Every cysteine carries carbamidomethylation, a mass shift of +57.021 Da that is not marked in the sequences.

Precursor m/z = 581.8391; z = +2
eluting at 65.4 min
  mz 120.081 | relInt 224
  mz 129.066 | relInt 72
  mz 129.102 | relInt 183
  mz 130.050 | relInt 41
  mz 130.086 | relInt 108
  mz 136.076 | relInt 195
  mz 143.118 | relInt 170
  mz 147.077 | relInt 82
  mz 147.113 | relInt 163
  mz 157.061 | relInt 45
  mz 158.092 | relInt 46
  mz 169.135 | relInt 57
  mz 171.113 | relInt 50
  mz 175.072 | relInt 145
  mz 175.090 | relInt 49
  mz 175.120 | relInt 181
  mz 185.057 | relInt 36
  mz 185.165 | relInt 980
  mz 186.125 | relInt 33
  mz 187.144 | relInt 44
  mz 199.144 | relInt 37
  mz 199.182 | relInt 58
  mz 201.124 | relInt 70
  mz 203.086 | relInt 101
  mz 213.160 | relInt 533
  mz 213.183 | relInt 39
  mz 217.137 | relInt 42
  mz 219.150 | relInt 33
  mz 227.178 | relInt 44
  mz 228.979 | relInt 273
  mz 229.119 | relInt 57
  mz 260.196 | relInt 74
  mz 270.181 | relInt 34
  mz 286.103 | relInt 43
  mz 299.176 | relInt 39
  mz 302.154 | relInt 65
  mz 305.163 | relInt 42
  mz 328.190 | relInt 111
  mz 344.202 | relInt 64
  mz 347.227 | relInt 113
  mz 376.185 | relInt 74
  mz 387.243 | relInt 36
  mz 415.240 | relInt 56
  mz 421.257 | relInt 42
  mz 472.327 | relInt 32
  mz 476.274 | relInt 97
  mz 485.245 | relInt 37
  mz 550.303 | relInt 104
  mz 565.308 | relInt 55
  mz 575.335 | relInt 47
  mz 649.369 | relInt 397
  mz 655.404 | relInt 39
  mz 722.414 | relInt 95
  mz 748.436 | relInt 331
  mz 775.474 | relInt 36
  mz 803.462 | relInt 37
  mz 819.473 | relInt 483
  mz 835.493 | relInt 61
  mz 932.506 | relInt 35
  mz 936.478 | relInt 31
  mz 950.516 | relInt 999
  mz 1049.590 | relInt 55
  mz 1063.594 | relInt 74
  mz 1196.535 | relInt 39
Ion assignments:
950.516	y8
185.165	a2
213.160	b2
819.473	y7
649.369	y5
748.436	y6
120.081	immonium F
175.120	y1
143.118	internal AV-CO
328.190	internal VVE
550.303	y4
203.086	internal MA
376.185	internal EVF
1063.594	y9
201.124	internal VE-CO
302.154	internal MAV
344.202	b3
229.119	internal VE
415.240	b4
171.113	internal AV
175.090	internal MA-CO
158.092	y1-NH3
305.163	y2-NH3
421.257	y3
199.144	internal VV
387.243	a4
932.506	y8-H2O
270.181	internal AVV
Best match: VLMAVVEVFR
Confidence in the match: 90%
Also possible: n/a
Molecular formula: C54H91N13O13S
Theoretical neutral mass: 1161.6580 Da
Intensity explained: 67%

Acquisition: Sample conditions: organism: Metallosphaera javensis and Candidatus Micrarchaeota ARM-1; material: whole cells; treatment: co-culture with symbiont ARM-1. The digest was prepared with trypsin. The mass spectrometer used was Orbitrap Exploris 480, with HCD as the fragmentation method.